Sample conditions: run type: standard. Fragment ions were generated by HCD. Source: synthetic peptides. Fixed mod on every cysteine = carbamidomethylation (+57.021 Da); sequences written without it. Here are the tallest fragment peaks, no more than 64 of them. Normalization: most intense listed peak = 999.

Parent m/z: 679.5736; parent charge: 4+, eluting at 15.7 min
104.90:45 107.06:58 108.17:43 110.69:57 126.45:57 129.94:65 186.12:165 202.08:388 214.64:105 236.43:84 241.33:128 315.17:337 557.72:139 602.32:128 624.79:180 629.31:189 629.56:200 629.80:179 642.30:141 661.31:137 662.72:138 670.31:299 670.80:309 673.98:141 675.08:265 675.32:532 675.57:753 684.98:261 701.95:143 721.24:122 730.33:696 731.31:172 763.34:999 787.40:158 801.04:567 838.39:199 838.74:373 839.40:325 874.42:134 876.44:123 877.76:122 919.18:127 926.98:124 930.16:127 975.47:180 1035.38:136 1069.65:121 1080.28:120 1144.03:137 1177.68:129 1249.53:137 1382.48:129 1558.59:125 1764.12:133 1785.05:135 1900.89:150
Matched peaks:
557.72: y9²⁺
730.33: y18³⁺
763.34: y19³⁺ +V
801.04: y20³⁺ +I
838.74: y21³⁺ +L
202.08: b2 +SN
315.17: b3 +L
186.12: y2-H2O
675.08: p-H2O⁴⁺
675.32: p-NH3⁴⁺
675.57: p-NH3⁴⁺ M+1
Peptide: SNLIVHQRTHTGEKPYSCNECGK (60%)
Measured neutral mass: 2714.265 Da